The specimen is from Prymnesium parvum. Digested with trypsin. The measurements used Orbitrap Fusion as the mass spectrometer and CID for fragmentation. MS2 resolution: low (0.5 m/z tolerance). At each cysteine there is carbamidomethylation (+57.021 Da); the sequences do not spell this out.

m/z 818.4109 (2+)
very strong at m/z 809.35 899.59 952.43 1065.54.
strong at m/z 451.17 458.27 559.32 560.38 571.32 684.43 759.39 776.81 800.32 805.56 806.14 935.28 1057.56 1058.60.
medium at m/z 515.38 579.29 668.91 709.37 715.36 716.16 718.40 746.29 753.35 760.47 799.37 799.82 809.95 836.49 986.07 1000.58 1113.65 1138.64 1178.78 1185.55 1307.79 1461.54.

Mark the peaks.
451.17 y3+ +YLR, 579.29 y4+ +Q, 952.43 y7+ +DEE, 1065.54 y8+ +L, 1178.78 y9+ +I, 1307.79 y10+ +E, 718.40 y11++ +Q, 458.27 b4+, 571.32 b5+ +I, 684.43 b6+ +L, 799.37 b7+ +D, 1057.56 b9+ +EE, 1185.55 b10+ +Q, 709.37 y11-H2O++, 809.35 parent-H2O++, 1058.60 b9+ M+1

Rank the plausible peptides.
SLQEILDEEQYLR (0.99)

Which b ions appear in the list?
b4, b5, b6, b7, b9 and b10.

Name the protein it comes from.
Vps72/YL1 C-terminal domain-containing protein (AB1Y20_010346, A0AB34K463), residues 88 to 100.

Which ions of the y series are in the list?
y3, y4, y7, y8, y9, y10 and y11.

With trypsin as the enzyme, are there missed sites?
It has none.